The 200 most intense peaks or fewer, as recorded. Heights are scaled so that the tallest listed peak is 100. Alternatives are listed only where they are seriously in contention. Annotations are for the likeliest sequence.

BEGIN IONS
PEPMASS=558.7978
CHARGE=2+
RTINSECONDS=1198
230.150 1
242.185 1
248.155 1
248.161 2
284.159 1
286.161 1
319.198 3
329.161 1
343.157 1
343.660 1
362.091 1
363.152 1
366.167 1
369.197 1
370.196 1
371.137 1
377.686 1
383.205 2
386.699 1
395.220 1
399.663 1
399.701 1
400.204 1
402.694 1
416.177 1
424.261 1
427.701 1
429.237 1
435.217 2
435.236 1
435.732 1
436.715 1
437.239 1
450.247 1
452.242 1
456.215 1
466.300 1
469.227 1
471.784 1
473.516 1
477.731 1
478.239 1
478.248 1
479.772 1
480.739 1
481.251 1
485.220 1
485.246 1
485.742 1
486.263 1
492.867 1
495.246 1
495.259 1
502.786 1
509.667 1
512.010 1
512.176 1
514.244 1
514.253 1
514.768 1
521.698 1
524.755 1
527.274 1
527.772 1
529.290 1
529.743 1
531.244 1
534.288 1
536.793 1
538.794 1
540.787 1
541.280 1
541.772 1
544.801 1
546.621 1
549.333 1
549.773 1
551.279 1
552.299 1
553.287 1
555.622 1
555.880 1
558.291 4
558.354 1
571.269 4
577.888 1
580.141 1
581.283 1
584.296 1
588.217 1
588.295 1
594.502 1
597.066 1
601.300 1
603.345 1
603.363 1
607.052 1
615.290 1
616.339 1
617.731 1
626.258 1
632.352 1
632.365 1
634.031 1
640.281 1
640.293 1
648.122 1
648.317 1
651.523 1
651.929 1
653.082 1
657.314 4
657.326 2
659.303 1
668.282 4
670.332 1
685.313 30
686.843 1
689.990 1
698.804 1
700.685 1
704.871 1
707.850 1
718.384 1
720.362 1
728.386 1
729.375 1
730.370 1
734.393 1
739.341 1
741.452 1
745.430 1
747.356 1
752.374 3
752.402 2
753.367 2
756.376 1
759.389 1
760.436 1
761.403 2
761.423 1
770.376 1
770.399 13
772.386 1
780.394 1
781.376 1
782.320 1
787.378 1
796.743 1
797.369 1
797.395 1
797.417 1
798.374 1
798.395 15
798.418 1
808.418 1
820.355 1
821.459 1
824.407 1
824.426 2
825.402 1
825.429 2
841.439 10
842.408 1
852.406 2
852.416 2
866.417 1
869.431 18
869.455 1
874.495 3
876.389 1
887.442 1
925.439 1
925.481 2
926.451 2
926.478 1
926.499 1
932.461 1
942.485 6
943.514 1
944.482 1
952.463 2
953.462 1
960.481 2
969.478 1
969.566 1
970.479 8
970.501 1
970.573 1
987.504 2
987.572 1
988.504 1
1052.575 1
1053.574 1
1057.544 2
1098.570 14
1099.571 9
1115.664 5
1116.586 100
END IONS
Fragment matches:
y2 +TK 248.161
y3 +A 319.198
y6 +GNI 603.345
y7 +M 734.393
y9 +PE 960.481
b3 +RPE 383.205
b4 +M 514.244
b5 +G 571.269
b6 +N 685.313
b6^2+ 343.157
b7 +I 798.395
b7^2+ 399.701
b8 +A 869.431
b8^2+ 435.217
b9 +T 970.479
b9^2+ 485.742
y2-18 230.150
b6-17 668.282
b8-17 852.406
b9-18 952.463
a6 657.314
a7 770.399
a8 841.439
a9 942.485
prec 1116.586
b6^2+ 13C 343.660
b7^2+ 13C 400.204
b9-18 13C 953.462
Proposed sequence: RPEMGNIATK
Chance of being right: 0.99
Not ruled out: none
Molecular formula: C46H81N15O15S
Mass error: +4.8 ppm
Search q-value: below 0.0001
Measured neutral mass: 1115.581 Da
Residues whose order the peaks leave open: P2-E3

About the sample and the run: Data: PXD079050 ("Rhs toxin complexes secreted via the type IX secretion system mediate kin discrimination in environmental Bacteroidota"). Species: Chryseobacterium nematophagum. Recorded for this sample: material: culture supernatant (secreted proteins); time: overnight culture; extract: TCA precipitation. The proteins were cleaved with trypsin. Acquisition was done on timsTOF HT.